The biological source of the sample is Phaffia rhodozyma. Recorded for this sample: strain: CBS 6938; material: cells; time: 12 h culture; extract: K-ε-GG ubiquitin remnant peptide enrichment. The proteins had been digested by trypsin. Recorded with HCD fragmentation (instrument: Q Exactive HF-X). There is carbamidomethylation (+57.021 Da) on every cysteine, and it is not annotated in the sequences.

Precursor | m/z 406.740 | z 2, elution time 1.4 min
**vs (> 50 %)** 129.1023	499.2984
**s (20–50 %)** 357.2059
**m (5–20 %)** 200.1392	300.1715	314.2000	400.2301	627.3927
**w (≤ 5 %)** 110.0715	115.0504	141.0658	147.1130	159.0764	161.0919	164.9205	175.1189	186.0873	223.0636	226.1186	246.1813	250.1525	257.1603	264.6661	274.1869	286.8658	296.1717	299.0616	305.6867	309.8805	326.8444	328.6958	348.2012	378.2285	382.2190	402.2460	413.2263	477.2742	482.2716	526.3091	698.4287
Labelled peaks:
  274.1869 y2
  402.2460 y3
  499.2984 y4
  250.1525 y4++
  627.3927 y5
  314.2000 y5++
  698.4287 y6
  378.2285 y7++
  115.0504 b2
  186.0873 b3
  348.2012 b7++
  257.1603 y2-NH3
  482.2716 y4-NH3
  305.6867 y5-NH3++
  296.1717 b4-H2O
  200.1392 internal AK
  226.1186 internal PQ
  382.2190 internal PQR
Call: GGAKPQRV (prob. 0.99)
Matched intensity: 47% | Backbone bonds with an ion: 7 of 7 | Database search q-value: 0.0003 | Source protein: Ribosome biogenesis protein RLP24 (A0A0F7SGX5) | Measured neutral mass: 811.465 Da